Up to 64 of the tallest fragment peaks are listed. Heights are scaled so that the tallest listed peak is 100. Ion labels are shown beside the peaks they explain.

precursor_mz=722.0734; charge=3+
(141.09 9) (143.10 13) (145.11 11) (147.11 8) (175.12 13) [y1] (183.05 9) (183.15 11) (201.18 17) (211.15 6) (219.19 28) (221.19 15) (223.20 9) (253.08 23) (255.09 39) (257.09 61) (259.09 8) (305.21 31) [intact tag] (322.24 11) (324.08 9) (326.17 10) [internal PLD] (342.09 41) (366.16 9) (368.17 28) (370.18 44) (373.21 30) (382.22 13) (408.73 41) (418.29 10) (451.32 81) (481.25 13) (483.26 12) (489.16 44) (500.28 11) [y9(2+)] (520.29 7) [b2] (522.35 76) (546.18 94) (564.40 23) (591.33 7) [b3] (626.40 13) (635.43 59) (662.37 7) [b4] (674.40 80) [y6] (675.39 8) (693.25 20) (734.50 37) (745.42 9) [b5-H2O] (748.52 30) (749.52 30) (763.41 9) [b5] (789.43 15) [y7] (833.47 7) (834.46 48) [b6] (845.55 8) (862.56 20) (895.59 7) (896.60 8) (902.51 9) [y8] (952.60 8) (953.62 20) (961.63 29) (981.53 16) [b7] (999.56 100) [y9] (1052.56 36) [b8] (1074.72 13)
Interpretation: [iTRAQ8plex]-SQAATAFAIPLDPFAALR - 0.99
PTMs: an iTRAQ 8-plex tag on the N-terminus
Chemical formula: C93[13C]7H158N25[15N]O27
Theoretical neutral mass: 2163.1995 Da
Mass error: -0.5 ppm
Intensity explained: 26%
Cleavages seen: 12 of 17
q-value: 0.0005
Organism: Phaeodactylum tricornutum
Measured neutral mass: 2163.198 Da

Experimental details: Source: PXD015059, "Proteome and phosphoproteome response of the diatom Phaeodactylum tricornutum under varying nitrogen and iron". The sample material stems from Phaeodactylum tricornutum. Recorded for this sample: material: cells. Cleavage enzyme: trypsin. Instrument = LTQ Orbitrap Velos.